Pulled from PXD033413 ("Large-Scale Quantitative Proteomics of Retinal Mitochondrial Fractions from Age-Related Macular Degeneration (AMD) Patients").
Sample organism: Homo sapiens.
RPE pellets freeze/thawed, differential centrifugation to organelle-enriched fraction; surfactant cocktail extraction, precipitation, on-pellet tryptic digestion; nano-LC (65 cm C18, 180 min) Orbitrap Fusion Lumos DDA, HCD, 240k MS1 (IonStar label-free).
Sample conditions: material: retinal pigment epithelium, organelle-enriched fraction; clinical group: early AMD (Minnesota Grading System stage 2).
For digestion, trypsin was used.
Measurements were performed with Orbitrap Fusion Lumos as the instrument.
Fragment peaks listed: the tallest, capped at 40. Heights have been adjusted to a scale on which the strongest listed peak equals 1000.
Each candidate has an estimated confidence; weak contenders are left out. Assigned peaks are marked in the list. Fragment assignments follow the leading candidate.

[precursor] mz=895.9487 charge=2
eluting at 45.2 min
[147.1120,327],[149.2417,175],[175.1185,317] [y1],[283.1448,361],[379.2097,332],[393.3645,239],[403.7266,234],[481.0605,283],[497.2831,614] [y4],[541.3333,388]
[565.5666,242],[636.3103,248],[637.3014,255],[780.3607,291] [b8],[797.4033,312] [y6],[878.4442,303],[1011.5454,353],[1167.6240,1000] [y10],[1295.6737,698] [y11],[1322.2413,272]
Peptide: SEAAHQGVITWNPPQR
Probability: 90%
Modifications: none
Chemical formula: C78H119N25O24
Calculated monoisotopic mass: 1789.8860 Da
Intensity explained: 45%
Backbone bonds with an ion: 6 of 15
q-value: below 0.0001
Source protein: Receptor-type tyrosine-protein phosphatase C (PTPRC, P08575)
Precursor neutral mass: 1789.883 Da
Stretches of unproven order: S1-H5, G7-V8, I9-T10, W11-N12, P13-Q15